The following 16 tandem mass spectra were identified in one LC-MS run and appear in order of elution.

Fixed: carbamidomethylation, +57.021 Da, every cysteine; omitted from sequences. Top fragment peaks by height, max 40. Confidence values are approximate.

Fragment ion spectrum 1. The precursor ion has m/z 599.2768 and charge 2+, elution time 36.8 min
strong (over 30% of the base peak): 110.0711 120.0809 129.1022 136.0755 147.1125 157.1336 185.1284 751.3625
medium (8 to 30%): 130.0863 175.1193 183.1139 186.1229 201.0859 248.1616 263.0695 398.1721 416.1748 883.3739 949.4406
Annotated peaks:
y1 +K	147.1125
y2 +T	248.1616
y6	751.3625
b2 +AL	185.1284
y1-H2O	129.1022
y1-NH3	130.0863
a2	157.1336
int(M[+15.9949]D)	263.0695
Imm-Y	136.0755
Shortlist: {"ALM[+15.9949]DPDQYTK": "90%"}
Precursor mass error: +0.6 ppm

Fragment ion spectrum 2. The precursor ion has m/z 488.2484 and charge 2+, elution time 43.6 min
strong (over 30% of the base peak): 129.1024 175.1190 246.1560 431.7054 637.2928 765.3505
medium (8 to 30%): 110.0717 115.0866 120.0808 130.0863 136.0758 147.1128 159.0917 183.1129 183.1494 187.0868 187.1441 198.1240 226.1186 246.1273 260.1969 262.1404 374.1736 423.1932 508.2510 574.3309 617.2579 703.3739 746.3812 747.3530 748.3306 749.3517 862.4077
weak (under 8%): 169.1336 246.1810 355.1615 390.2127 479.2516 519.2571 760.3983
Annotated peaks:
y1 +R	175.1190
y2 +A	246.1560
y4 +FD	508.2510
y5 +E	637.2928
y6 +Q	765.3505
y7 +P	862.4077
y7++	431.7054
y6-NH3	748.3306
y6-H2O++	374.1736
y7-NH3++	423.1932
a2	183.1494
int(PQ-CO)	198.1240
int(PQ)	226.1186
int(PQE)	355.1615
int(PQEFD)	617.2579
Imm-F	120.0808
Shortlist: {"LPQEFDAR": "99%"}
Precursor mass error: +0.1 ppm

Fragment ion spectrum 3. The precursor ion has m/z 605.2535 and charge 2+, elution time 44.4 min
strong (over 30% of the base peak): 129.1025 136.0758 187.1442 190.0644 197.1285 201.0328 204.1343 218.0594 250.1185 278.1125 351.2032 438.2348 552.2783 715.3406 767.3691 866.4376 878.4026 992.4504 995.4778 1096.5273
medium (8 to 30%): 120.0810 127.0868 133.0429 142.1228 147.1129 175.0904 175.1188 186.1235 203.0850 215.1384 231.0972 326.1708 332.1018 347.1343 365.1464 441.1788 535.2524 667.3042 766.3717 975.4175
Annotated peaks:
y1 +K	147.1129
y2 +G	204.1343
y3 +F	351.2032
y4 +S	438.2348
y5 +N	552.2783
y6 +Y	715.3406
y7 +Y	878.4026
y8 +N	992.4504
b2 +GC	218.0594
b3 +N	332.1018
y1-H2O	129.1025
y2-H2O	186.1235
y5-NH3	535.2524
y8-NH3	975.4175
a2	190.0644
int(NY-CO)	250.1185
int(NY)	278.1125
int(YNS-H2O)	347.1343
int(YNS)	365.1464
int(NYY)	441.1788
Imm-F	120.0810
Imm-C(cam)	133.0429
Imm-Y	136.0758
Shortlist: {"GCNYYNSFGK": "99%"}
Precursor mass error: +0.3 ppm

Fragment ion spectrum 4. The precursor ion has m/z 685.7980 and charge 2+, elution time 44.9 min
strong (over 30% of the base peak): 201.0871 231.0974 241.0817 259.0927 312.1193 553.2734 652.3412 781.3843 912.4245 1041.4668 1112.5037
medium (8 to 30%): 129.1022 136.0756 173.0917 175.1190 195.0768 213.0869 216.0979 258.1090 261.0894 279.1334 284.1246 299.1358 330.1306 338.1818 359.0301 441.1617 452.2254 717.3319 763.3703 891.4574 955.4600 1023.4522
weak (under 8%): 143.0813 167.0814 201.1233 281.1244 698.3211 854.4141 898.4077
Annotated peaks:
y1 +R	175.1190
y2 +Y	338.1818
y3 +N	452.2254
y4 +T	553.2734
y5 +V	652.3412
y6 +E	781.3843
y7 +M	912.4245
y8 +E	1041.4668
y9 +A	1112.5037
b2 +EE	259.0927
b3 +A	330.1306
y6-H2O	763.3703
y8-H2O	1023.4522
b2-H2O	241.0817
b3-H2O	312.1193
b4-H2O	441.1617
a2	231.0974
int(EA-CO)	173.0917
int(EA)	201.0871
int(VT)	201.1233
int(TN)	216.0979
int(EM)	261.0894
Imm-Y	136.0756
Shortlist: {"EEAEMEVTNYR": "99%"}
Precursor mass error: -0.4 ppm

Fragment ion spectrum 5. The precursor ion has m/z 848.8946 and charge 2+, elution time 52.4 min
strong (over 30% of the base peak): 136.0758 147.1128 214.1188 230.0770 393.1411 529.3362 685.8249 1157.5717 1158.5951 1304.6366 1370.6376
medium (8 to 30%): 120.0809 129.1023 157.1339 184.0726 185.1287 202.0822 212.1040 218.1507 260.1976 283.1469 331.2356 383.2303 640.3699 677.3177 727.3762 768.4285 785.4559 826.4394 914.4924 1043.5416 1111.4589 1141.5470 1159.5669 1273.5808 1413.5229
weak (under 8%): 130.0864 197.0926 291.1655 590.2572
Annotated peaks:
y1 +K	147.1128
y2 +A	218.1507
y3 +L	331.2356
y5 +PT	529.3362
y7 +QQ	785.4559
y8 +E	914.4924
y9 +E	1043.5416
y10 +N	1157.5717
y11 +F	1304.6366
b2 +ND	230.0770
b3 +Y	393.1411
y1-H2O	129.1023
y1-NH3	130.0864
y6-NH3	640.3699
y7-NH3	768.4285
a2	202.0822
int(LA-CO)	157.1339
int(LA)	185.1287
int(PTLA)	383.2303
Imm-F	120.0809
Imm-Y	136.0758
Shortlist: {"NDYFNEEQQPTLAK": "99%"}
Precursor mass error: +0.4 ppm
Apparently also in the isolation window: VNLPNSDMVGHTGDIK/2 at m/z 848.92, with b2 214.1188, y2 260.1976, y7 727.3762, y8 826.4394, y12 1273.5808, y13 1370.6376

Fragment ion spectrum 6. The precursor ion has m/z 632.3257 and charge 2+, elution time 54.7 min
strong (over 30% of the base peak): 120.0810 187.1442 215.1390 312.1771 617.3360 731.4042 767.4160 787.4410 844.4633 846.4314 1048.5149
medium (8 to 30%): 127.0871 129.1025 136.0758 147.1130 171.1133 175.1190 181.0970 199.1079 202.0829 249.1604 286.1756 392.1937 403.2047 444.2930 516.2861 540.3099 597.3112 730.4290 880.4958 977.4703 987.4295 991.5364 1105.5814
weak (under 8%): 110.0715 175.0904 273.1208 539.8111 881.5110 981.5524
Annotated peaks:
y1 +R	175.1190
y3 +NN	403.2047
y4 +I	516.2861
y5 +T	617.3360
y6 +I	730.4290
y7 +G	787.4410
y8 +G	844.4633
y9 +F	991.5364
y11 +GG	1105.5814
b4	273.1208
int(SGG)	202.0829
Imm-F	120.0810
Shortlist: {"ASGGFGGITINNR": "99%"}
Precursor mass error: +0.1 ppm
Apparently also in the isolation window: LAPTIGIAVDHR/2 at m/z 631.87, with y2 312.1771, y5 597.3112, y7 767.4160, y8 880.4958, y9 981.5524

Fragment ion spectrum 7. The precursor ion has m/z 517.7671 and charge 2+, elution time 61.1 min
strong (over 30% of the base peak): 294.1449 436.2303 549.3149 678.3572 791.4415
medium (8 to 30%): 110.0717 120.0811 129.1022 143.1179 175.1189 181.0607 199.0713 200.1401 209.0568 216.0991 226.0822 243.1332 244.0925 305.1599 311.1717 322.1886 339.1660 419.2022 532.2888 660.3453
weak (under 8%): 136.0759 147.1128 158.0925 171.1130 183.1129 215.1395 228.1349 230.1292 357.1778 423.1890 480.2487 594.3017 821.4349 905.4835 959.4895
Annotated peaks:
y1 +R	175.1189
y2 +F	322.1886
y3 +N	436.2303
y4 +L	549.3149
y5 +E	678.3572
y6 +L	791.4415
y7 +N	905.4835
b2 +EN	244.0925
b3 +L	357.1778
y1-NH3	158.0925
y2-NH3	305.1599
y3-NH3	419.2022
y4-NH3	532.2888
y5-H2O	660.3453
b2-H2O	226.0822
b3-H2O	339.1660
a2	216.0991
int(NL-CO)	200.1401
int(LE-CO)	215.1395
int(NL)	228.1349
int(LE)	243.1332
Imm-F	120.0811
Shortlist: {"ENLELNFR": "99%"}
Precursor mass error: +0.4 ppm

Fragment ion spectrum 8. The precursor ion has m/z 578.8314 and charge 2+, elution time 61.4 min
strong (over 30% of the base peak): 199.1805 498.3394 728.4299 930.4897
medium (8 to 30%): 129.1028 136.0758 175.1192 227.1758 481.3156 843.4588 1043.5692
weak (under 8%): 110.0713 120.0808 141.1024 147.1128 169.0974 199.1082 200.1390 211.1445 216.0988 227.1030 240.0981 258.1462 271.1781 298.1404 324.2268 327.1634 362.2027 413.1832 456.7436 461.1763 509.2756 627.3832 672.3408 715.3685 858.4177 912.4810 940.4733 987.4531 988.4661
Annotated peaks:
y1 +R	175.1192
y4 +PIL	498.3394
y5 +E	627.3832
y6 +T	728.4299
y7 +D	843.4588
y8 +S	930.4897
y9 +L	1043.5692
b2 +LL	227.1758
y2-NH3	271.1781
y4-NH3	481.3156
y8-H2O	912.4810
y8-H2O++	456.7436
a2	199.1805
int(EP-CO)	199.1082
int(PI)	211.1445
int(EP)	227.1030
int(PIL)	324.2268
Shortlist: {"LLSDTEPILR": "99%"}
Precursor mass error: -1.5 ppm

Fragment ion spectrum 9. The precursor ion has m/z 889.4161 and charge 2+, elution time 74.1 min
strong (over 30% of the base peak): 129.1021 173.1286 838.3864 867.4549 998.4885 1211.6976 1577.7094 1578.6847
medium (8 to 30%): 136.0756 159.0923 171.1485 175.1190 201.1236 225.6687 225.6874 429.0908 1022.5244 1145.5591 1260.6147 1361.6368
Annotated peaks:
y1 +R	175.1190
y7	867.4549
y8 +M	998.4885
y9 +F	1145.5591
y11 +TD	1361.6368
y13 +SE	1577.7094
b2 +VT	201.1236
a2	173.1286
Imm-Y	136.0756
Shortlist: {"VTSETDFMTEYVVTR": "99%"}
Precursor mass error: -3.6 ppm

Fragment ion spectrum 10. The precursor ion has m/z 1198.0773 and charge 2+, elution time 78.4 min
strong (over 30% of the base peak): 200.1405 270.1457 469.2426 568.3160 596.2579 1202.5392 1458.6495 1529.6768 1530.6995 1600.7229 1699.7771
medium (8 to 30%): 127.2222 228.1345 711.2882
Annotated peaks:
y4	596.2579
y5 +D	711.2882
y10	1202.5392
y12 +QQ	1458.6495
y13 +A	1529.6768
y14 +A	1600.7229
y15 +V	1699.7771
b2 +NL	228.1345
b6	568.3160
a2	200.1405
int(PAT)	270.1457
int(PATAQ)	469.2426
Shortlist: {"NLPATAQVAAQQGSYLADCFNR": "90%"}
Precursor mass error: +0.6 ppm

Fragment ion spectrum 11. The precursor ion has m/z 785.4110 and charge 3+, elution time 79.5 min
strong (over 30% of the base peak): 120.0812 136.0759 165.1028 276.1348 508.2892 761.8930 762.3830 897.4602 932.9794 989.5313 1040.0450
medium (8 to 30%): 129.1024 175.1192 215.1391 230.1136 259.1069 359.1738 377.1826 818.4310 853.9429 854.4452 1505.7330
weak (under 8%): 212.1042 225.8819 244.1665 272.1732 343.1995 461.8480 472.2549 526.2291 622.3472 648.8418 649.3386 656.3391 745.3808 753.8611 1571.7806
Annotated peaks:
y1 +R	175.1192
y4 +GIY	508.2892
y11++	648.8418
y13++ +PE	761.8930
y14++ +I	818.4310
y15++ +A	853.9429
y16++ +S	897.4602
y17++ +A	932.9794
y18++ +L	989.5313
y19++ +T	1040.0450
b2 +FQ	276.1348
b3 +T	377.1826
y13-NH3	1505.7330
b2-NH3	259.1069
b3-H2O	359.1738
b4-H2O	472.2549
int(QT-H2O)	212.1042
int(TL)	215.1391
int(QT)	230.1136
int(QTL)	343.1995
Imm-F	120.0812
Imm-Y	136.0759
y11++ 13C	649.3386
y15++ 13C	854.4452
Shortlist: {"FQTLASAIPEYARPVSDGIYR": "99%"}
Precursor mass error: +1.9 ppm

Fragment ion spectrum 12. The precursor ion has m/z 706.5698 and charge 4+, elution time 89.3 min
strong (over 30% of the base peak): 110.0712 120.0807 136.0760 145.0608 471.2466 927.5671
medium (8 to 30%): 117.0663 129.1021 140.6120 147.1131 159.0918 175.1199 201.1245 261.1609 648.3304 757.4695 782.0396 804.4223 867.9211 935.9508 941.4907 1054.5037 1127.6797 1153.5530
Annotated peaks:
y1 +K	147.1131
y7	648.3304
y9 +GV	804.4223
y10 +H	941.4907
y10++	471.2466
y17++	935.9508
y20+++ +WTW	782.0396
b2 +SG	145.0608
y1-H2O	129.1021
a2	117.0663
Imm-H	110.0712
Imm-Y	136.0760
Imm-W	159.0918
Shortlist: {"SGGDYWTWHNLECYLHGVAGTQGSK": "90%"}
Precursor mass error: -0.2 ppm

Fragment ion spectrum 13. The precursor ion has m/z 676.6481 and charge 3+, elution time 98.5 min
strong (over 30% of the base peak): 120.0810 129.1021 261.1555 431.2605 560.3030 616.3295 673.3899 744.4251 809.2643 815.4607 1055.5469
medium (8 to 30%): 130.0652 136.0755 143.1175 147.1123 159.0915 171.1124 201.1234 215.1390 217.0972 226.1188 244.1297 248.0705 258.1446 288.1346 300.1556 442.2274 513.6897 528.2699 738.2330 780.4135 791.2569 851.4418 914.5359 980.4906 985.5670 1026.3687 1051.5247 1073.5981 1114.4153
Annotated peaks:
y1 +K	147.1123
y2 +N	261.1555
y4 +GI	431.2605
y5 +E	560.3030
y6 +I	673.3899
y7 +A	744.4251
y8 +A	815.4607
y9 +V	914.5359
y10 +A	985.5670
b2 +SC	248.0705
b6	738.2330
b7 +A	809.2643
b10 +FSA	1114.4153
y1-H2O	129.1021
y2-NH3	244.1297
b7-H2O	791.2569
int(AV-CO)	143.1175
int(AV)	171.1124
int(SAV)	258.1446
int(IEG)	300.1556
Imm-F	120.0810
Imm-W	159.0915
Shortlist: {"SCGSCWAFSAVAAIEGINK": "99%"}
Precursor mass error: -0.8 ppm

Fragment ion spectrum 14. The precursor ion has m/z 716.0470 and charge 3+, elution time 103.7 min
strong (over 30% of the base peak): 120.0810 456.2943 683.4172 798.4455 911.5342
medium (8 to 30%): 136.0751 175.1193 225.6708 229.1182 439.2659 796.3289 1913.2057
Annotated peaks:
y1 +R	175.1193
y4 +PAI	456.2943
y6 +NL	683.4172
y7 +D	798.4455
y8 +L	911.5342
b2 +ID	229.1182
b6	796.3289
y4-NH3	439.2659
Imm-Y	136.0751
Shortlist: {"IDEM[+15.9949]YQVNLILDNLPAIR": "90%"}
Precursor mass error: +2.4 ppm

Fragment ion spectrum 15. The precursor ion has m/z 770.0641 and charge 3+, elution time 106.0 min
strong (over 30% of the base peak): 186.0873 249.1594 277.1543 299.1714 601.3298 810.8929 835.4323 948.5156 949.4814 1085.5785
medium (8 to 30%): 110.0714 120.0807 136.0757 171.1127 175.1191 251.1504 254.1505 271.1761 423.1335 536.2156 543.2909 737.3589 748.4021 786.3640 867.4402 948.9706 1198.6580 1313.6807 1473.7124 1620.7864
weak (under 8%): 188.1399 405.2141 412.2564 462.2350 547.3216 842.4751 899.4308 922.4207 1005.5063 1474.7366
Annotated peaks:
y1 +R	175.1191
y5	601.3298
y6 +F	748.4021
y7 +S	835.4323
y8 +L	948.5156
y9 +H	1085.5785
y9++	543.2909
y10 +I	1198.6580
y11 +D	1313.6807
y12 +C	1473.7124
y12++	737.3589
y13 +F	1620.7864
y13++	810.8929
y14++ +I	867.4402
y15++ +Y	948.9706
y16++ +L	1005.5063
b2 +IG	171.1127
b3 +Q	299.1714
b4 +L	412.2564
a3	271.1761
int(GQ)	186.0873
int(LY-CO)	249.1594
int(IH)	251.1504
int(LY)	277.1543
int(QLY)	405.2141
int(FCD)	423.1335
int(GQLY)	462.2350
int(IFCD)	536.2156
Imm-H	110.0714
Imm-F	120.0807
Imm-Y	136.0757
Shortlist: {"IGQLYIFCDIHLSFPISER": "99%"}
Precursor mass error: -0.7 ppm

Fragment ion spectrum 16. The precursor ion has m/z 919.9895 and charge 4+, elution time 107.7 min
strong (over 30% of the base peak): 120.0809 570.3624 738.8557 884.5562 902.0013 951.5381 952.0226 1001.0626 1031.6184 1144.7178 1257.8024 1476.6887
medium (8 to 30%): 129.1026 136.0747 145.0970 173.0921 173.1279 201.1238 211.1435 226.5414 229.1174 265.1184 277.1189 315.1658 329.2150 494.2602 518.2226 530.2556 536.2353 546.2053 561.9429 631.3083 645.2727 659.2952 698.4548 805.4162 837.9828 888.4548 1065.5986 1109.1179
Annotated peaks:
y3++ +VVK	173.1279
y5 +PQ	570.3624
y6 +K	698.4548
y8 +SV	884.5562
y9 +F	1031.6184
y10 +I	1144.7178
y11 +I	1257.8024
y16++	902.0013
y17++ +V	951.5381
y18++ +V	1001.0626
b2 +TA	173.0921
b5 +FES	536.2353
b8 +IGV	805.4162
y1-H2O	129.1026
b5-H2O	518.2226
b6-H2O	631.3083
b9-H2O	888.4548
a2	145.0970
int(SI)	201.1238
int(LD)	229.1174
int(FE)	277.1189
int(SQV)	315.1658
Imm-F	120.0809
Shortlist: {"TAFESIGVTVLDNNSQVVEDSDVIIFSVKPQVVK": "90%"}
Precursor mass error: +1.1 ppm

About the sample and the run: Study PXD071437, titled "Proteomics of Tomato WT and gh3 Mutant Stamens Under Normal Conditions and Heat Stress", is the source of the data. Species of origin: Solanum lycopersicum. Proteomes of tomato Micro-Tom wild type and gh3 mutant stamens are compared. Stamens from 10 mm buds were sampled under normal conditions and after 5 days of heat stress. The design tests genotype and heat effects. Sample details: strain: Micro-Tom; material: stamens from 10 mm floral buds. For digestion, trypsin was used. Instrument for these spectra: Q Exactive.